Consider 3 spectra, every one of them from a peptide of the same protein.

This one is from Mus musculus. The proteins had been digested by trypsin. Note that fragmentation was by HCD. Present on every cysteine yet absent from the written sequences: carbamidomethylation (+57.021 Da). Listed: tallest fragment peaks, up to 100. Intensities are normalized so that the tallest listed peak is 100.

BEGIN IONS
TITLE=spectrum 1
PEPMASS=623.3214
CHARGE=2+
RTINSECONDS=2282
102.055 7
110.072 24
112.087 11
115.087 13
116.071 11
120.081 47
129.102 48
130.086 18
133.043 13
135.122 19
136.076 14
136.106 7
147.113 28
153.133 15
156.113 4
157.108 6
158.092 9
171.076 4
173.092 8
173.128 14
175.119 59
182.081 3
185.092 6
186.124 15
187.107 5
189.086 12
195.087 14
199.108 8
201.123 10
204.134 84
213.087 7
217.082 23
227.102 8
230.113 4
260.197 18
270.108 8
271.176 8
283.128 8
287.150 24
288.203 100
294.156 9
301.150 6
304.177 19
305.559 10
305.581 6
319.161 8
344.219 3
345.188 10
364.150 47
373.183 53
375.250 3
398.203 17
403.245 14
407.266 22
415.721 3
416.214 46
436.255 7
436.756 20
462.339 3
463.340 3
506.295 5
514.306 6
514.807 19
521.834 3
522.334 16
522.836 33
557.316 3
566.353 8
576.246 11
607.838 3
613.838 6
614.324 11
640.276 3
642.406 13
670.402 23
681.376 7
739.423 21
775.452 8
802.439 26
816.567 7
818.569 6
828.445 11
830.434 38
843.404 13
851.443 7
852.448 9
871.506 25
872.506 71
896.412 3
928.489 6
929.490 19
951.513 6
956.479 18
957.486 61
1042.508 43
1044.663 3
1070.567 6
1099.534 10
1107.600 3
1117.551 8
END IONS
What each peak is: {"204.134": "y2", "129.102": "y1-H2O", "120.081": "F immonium", "416.214": "y4", "1042.508": "b9", "830.434": "b7", "147.113": "y1", "802.439": "a7", "287.150": "b2-NH3", "670.402": "b6", "304.177": "b2", "130.086": "y1-NH3", "398.203": "y4-H2O", "186.124": "y2-H2O", "403.245": "b3", "843.404": "y8", "133.043": "C(cam) immonium", "642.406": "a6", "576.246": "y5", "112.087": "R-NH3 immonium", "614.324": "precursor-H2O²⁺", "1099.534": "b10", "319.161": "y3", "270.108": "internal PDG", "301.150": "y3-H2O", "187.107": "y2-NH3", "415.721": "b7²⁺", "640.276": "internal PGLCPD", "557.316": "b5", "375.250": "a3"}
Rank 1: FRVPGLCPDGK, 0.99

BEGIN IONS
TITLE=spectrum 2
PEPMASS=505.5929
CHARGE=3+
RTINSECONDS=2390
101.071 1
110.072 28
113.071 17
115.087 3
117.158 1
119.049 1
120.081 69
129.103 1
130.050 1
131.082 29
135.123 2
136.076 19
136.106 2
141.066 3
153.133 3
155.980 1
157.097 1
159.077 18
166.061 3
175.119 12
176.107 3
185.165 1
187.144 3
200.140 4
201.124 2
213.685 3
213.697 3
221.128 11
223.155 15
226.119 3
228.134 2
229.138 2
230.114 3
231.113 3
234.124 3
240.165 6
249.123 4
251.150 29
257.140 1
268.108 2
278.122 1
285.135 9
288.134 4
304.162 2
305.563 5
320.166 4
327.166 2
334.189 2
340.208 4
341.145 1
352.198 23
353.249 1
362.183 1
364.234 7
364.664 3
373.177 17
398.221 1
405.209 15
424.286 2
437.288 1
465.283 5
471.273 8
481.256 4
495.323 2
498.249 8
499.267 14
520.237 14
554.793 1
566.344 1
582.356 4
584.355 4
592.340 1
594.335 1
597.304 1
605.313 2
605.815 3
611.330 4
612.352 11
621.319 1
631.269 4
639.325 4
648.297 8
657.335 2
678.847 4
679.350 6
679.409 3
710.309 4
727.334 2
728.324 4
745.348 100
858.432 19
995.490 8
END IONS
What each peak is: {"745.348": "y6", "120.081": "F immonium", "251.150": "internal LH", "131.082": "a2", "110.072": "H immonium", "352.198": "internal TLH", "858.432": "y7", "159.077": "b2", "373.177": "y6²⁺", "223.155": "internal LH-CO", "405.209": "y3", "499.267": "internal FTLH", "520.237": "y4", "175.119": "y1", "221.128": "internal TF-CO", "995.490": "y8", "648.297": "y5", "364.234": "internal LHI", "679.350": "y11²⁺ iso1", "465.283": "internal TLHI", "678.847": "y11²⁺", "639.325": "b6-H2O", "631.269": "y5-NH3", "320.166": "b6-H2O²⁺", "728.324": "y6-NH3", "249.123": "internal TF", "288.134": "b3-H2O", "141.066": "b2-H2O", "226.119": "internal PQ", "231.113": "internal TF-H2O", "605.815": "y10²⁺ iso1", "364.664": "y6-NH3²⁺", "605.313": "y10²⁺", "304.162": "y2", "334.189": "internal TLH-H2O", "657.335": "b6", "727.334": "y6-H2O", "341.145": "internal PQD", "101.071": "Q immonium", "554.793": "y9²⁺", "597.304": "b11-H2O²⁺"}
Rank 1: GTFTLHIPQDTER, 0.99

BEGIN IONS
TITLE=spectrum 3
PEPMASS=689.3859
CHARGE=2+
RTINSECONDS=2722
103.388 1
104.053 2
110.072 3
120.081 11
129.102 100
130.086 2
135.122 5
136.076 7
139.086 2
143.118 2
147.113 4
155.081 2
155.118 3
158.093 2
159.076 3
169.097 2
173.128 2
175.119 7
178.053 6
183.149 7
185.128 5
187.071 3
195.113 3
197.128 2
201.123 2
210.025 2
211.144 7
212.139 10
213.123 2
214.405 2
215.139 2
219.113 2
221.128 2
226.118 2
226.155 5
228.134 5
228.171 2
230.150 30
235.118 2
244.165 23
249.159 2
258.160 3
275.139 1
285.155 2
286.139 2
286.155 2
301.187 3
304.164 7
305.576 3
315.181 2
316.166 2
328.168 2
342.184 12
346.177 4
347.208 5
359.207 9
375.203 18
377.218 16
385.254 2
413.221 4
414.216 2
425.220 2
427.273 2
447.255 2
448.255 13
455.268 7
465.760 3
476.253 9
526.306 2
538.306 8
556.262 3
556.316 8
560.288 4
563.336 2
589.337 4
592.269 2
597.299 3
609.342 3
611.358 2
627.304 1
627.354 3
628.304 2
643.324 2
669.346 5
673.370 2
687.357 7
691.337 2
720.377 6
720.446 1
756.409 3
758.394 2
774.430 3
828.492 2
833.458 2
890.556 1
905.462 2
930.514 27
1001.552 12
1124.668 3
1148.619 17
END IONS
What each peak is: {"129.102": "y1-H2O", "230.150": "b2", "930.514": "y8", "244.165": "y2", "375.203": "y3", "1148.619": "y10", "377.218": "b3", "448.255": "b4", "1001.552": "y9", "342.184": "internal PIM", "120.081": "F immonium", "212.139": "b2-H2O", "359.207": "b3-H2O", "476.253": "y4", "556.316": "internal PIMIT", "687.357": "internal PIMITM", "455.268": "internal PIMI", "720.377": "y6", "347.208": "internal KFA", "226.155": "y2-H2O", "147.113": "y1", "413.221": "internal APIM", "346.177": "internal MIT", "589.337": "y5", "465.760": "y8²⁺", "213.123": "b2-NH3", "130.086": "y1-NH3", "104.053": "M immonium", "833.458": "y7", "328.168": "internal MIT-H2O", "316.166": "internal FAP"}
Rank 1: TKFAPIMITMPK, 0.99

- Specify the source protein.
  Cartilage intermediate layer protein 1 (Cilp, Q66K08).

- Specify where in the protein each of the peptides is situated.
  FRVPGLCPDGK (262-272), TKFAPIMITMPK (280-291), GTFTLHIPQDTER (524-536).

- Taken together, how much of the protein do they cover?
  3% of the sequence (36 out of 1184 residues).